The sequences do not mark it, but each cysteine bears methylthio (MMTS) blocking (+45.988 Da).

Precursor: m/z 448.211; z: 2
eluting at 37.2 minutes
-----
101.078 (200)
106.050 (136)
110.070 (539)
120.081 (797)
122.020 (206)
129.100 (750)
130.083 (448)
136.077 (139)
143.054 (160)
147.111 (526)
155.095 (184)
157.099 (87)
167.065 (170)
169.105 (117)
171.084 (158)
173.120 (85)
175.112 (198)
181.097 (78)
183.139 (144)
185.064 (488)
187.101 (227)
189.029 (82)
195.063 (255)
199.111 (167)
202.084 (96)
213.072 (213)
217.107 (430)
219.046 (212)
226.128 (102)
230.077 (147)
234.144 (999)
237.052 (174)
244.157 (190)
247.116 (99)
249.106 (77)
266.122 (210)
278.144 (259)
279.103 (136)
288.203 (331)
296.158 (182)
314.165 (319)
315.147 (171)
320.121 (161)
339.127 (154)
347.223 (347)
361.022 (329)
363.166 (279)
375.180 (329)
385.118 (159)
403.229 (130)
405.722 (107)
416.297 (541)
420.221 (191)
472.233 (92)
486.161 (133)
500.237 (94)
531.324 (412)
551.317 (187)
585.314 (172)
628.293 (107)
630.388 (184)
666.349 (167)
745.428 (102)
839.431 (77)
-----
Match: DNDGFISK - very high
Modified residues: none | Chemical formula: C38H58N10O15 | Share of listed intensity explained: 23% | Residues the ladder does not order: D1-N2, G4-F5
Fragment ions: 234.144 y2 | 120.081 imm(F) | 147.111 y1 | 347.223 y3 | 551.317 y5 | 666.349 y6 | 320.121 internal DGF | 230.077 b2 | 202.084 a2

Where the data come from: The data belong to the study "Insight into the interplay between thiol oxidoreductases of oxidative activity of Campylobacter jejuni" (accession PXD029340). The biological material was derived from Campylobacter jejuni subsp. jejuni 81116. Recorded for this sample: strain: 81116; genome: CP000814; material: cells; extract: periplasmic proteins (osmotic shock, TCA precipitation); medium: BHI with 5% fetal bovine serum; time: 16-18 h; setting: microaerobic, 37 °C. The peptides result from digestion with trypsin. These spectra were measured on Q Exactive.